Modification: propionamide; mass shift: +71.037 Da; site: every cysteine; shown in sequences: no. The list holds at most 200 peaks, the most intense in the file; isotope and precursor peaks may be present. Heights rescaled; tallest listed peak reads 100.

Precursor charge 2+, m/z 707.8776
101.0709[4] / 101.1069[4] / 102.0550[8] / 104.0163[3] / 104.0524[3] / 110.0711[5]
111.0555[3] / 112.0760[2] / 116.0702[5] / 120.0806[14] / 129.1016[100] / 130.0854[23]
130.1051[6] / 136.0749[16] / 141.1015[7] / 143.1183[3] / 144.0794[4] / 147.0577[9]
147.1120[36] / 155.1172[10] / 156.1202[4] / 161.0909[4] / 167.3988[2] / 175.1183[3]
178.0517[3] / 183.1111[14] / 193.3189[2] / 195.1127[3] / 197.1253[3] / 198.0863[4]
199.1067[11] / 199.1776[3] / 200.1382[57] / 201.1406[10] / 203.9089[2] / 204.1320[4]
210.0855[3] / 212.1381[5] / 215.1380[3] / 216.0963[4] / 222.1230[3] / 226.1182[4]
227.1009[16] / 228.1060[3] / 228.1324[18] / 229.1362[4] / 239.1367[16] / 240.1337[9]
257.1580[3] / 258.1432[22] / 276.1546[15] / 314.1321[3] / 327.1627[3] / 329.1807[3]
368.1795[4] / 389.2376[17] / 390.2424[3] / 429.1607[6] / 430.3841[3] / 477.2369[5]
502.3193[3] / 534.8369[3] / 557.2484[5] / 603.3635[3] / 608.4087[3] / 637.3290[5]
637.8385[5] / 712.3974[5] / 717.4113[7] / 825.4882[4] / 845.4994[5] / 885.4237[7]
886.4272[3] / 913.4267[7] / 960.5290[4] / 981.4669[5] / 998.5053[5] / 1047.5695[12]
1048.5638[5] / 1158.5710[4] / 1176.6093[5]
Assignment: [Formyl]-IPESDKNTILEK
Est. probability: 0.90
Also possible: none close
Calculated monoisotopic mass: 1413.7351 Da; Mass error: +3.9 ppm; Explained intensity: 50%; Cleavages seen: 11 of 11; Measured neutral mass: 1413.741 Da
Explained peaks:
y1-H2O+	129.1016
y1+	147.1120
y1-NH3+	130.0854
y2-H2O+	258.1432
y3+	389.2376
b2+	239.1367
y2+	276.1546
y9+	1047.5695
imm. E	102.0550
b8+	913.4267
a8+	885.4237
y6+	717.4113
y1-H2O+ isotope	130.1051
PESD internal	429.1607
y10+	1176.6093
y9+ isotope	1048.5638
y11++	637.3290
y7+	845.4994
y10-H2O+	1158.5710
y8+	960.5290
imm. K	101.1069
b3+	368.1795
a8+ isotope	886.4272
y3+ isotope	390.2424
PES internal	314.1321
y5+	603.3635
y4+	502.3193
NTI internal	329.1807

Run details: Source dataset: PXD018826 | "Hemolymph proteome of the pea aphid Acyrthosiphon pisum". Sample species: Acyrthosiphon pisum. The study asks whether facultative bacterial symbionts of the pea aphid affect phenoloxidase, a key innate immune enzyme, in hemolymph under normal and stressed conditions. For the proteomics part, cell-free hemolymph pooled from adults of one aphid clone was separated on 2D gels and major spots were identified by LC-MS/MS. Sample details: strain: LL01; material: hemolymph; extract: hemolymph supernatant, 2D gel spot, trypsin digest; fraction: 2D gel spot 7. The digest was prepared with trypsin. Analysis was carried out on Q Exactive.